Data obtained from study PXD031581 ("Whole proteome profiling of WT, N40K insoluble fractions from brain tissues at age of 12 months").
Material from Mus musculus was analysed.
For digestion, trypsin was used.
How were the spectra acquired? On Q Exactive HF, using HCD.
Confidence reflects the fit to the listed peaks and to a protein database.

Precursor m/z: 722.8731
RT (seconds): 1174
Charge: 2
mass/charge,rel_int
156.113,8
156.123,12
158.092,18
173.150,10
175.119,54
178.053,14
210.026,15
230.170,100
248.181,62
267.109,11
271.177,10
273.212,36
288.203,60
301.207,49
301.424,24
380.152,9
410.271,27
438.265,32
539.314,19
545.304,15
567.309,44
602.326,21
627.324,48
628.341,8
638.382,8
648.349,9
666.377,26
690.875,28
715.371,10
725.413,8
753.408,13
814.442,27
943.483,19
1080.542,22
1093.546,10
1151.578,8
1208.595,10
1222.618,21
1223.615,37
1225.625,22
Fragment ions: 158.092 y1-NH3, 175.119 y1, 230.170 whole tag, 267.109 internal HE, 271.177 y2-NH3, 273.212 a1, 288.203 y2, 301.207 b1, 410.271 a2, 438.265 b2, 539.314 a3, 545.304 y4, 567.309 b3, 628.341 y5-CH4SO, 638.382 a4, 666.377 b4, 690.875 precursor-CH4SO++, 715.371 y6-CH4SO, 725.413 a5, 753.408 b5, 814.442 y7-CH4SO, 943.483 y8-CH4SO, 1080.542 y9-CH4SO, 1093.546 b8-CH4SO
Ranking: {"[+229.1629]-AHEVSM[+15.9949]QELR": 0.99}
Modified residues: a TMT 6/10/11-plex tag on the N-terminus and oxidation on M6
Calculated monoisotopic mass: 1443.7343 Da
Backbone bonds with an ion: 8 of 9
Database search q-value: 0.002
Species: Mus musculus
Order not fixed by the main ion series: Q7-E8